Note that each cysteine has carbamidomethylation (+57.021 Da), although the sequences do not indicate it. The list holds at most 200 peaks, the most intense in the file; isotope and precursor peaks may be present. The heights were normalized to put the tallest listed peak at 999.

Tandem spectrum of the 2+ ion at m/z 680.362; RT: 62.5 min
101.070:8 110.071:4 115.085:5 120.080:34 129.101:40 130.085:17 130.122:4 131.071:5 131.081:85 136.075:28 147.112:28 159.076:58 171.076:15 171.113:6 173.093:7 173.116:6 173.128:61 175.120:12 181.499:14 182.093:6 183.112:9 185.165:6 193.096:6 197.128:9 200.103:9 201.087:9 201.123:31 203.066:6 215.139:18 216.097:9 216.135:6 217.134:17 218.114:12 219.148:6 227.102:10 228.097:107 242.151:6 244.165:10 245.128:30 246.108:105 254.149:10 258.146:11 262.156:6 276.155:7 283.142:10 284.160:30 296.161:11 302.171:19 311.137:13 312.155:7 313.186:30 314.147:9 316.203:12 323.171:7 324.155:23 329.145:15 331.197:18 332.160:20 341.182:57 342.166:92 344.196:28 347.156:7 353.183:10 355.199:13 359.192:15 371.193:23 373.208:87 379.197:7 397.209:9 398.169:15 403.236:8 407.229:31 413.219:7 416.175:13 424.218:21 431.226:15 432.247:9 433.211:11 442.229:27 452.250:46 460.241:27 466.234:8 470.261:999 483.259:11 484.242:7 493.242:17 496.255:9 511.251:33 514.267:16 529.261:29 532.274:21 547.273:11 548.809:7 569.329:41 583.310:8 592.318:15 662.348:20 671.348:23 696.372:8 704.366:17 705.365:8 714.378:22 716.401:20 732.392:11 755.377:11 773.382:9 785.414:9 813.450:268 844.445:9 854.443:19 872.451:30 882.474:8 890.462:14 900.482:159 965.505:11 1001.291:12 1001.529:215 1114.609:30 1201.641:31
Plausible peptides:
1. SASLTSPFVPPEK [99%]
Mods: none
Theoretical neutral mass: 1358.7082 Da
Intensity explained: 79%
Protein: mTERF protein (KIW84_014278, A0A9D5BMN8)
Location: 333-345
Precursor neutral mass: 1358.709 Da
Residues whose order the peaks leave open: S1-A2
Interpreted peaks: 120.080 immonium F; 129.101 y(1)-H2O; 130.085 y(1)-NH3; 131.081 a(2); 147.112 y(1); 159.076 b(2); 173.128 internal SL-CO; 183.112 internal SL-H2O; 197.128 internal VP; 201.123 internal SL; 215.139 internal LT; 217.134 internal PF-CO; 218.114 a(3); 227.102 internal PE; 228.097 b(3)-H2O; 245.128 internal PF; 246.108 b(3); 258.146 y(2)-H2O; 276.155 y(2); 284.160 internal SLT-H2O; 302.171 internal SLT; 314.147 internal SPF-H2O; 324.155 internal PPE; 331.197 a(4); 332.160 internal SPF; 341.182 b(4)-H2O; 344.196 internal PFV; 355.199 y(3)-H2O; 359.192 b(4); 373.208 y(3); 407.229 y(7)^2; 431.226 internal SPFV; 432.247 a(5); 433.211 internal TSPF; 442.229 b(5)-H2O; 452.250 y(4)-H2O; 460.241 b(5); 470.261 y(4); 529.261 b(6)-H2O; 547.273 b(6); 548.809 y(10)-H2O^2; 569.329 y(5); 592.318 y(11)-H2O^2; 716.401 y(6); 773.382 b(8)-H2O; 813.450 y(7); 872.451 b(9)-H2O; 882.474 y(8)-H2O; 890.462 b(9); 900.482 y(8); 1001.529 y(9); 1114.609 y(10); 1201.641 y(11)

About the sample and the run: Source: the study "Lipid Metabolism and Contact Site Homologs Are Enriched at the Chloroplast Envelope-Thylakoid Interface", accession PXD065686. The sample derives from Lathyrus oleraceus. Sample details: material: chloroplast membrane fraction; extract: sucrose gradient membrane fraction, in-gel tryptic digest. Proteolysis was carried out with trypsin. Instrument: Orbitrap Eclipse.